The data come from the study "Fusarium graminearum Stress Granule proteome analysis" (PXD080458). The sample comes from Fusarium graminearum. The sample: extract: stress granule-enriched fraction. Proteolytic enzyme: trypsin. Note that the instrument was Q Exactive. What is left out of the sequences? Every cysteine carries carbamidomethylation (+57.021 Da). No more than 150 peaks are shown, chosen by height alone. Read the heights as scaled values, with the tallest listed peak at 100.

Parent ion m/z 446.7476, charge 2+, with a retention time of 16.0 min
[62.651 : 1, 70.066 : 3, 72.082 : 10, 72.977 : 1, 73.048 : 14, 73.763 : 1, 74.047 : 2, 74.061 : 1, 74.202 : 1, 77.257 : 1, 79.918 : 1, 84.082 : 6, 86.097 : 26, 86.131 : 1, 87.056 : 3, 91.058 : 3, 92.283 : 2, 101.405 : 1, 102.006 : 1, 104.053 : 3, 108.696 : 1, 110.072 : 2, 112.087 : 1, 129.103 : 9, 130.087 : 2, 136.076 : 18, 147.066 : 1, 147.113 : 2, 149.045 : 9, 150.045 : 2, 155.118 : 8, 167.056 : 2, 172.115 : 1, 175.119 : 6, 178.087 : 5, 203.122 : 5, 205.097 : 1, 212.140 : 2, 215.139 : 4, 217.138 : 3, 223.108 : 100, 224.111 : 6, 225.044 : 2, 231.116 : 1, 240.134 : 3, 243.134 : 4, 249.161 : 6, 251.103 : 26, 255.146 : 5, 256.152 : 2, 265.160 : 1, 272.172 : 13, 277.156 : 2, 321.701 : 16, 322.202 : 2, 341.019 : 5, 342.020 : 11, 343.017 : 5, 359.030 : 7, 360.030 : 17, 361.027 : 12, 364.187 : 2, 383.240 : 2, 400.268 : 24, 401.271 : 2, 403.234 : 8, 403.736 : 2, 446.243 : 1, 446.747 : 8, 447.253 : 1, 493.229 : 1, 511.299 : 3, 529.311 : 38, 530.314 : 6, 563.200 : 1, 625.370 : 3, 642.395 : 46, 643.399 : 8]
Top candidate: SYLEKPR (prob. 99%)
Elemental formula: C40H65N11O12 | Theoretical neutral mass: 891.4814 Da | Mass error: -0.9 ppm | Bond coverage: 6 of 6 | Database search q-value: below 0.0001 | Source protein: Phospho-2-dehydro-3-deoxyheptonate aldolase (FUG_LOCUS145574, A0A2H3FI92) | Residues: 108-114 | Observed mass: 891.481 Da
Ion assignments: Imm-P (70.066); Imm-K-17 (84.082); Imm-L/I (86.097); Imm-R-17 (112.087); Imm-Y (136.076); y1 (175.119); internal-LE-28 (215.139); a2 (223.108); a2 M+1 (224.111); internal-LE (243.134); internal-YL-28 (249.161); b2 (251.103); y2-17 (255.146); y2-17 M+1 (256.152); y4(2+) (265.160); y2 (272.172); internal-YL (277.156); y5(2+) (321.701); y5(2+) M+1 (322.202); b3 (364.187); y3-17 (383.240); y3 (400.268); y3 M+1 (401.271); y6(2+) (403.234); y6(2+) M+1 (403.736); precursor(2+) (446.747); precursor(2+) M+1 (447.253); b4 (493.229); y4-18 (511.299); y4 (529.311); y4 M+1 (530.314); y5-17 (625.370); y5 (642.395); y5 M+1 (643.399)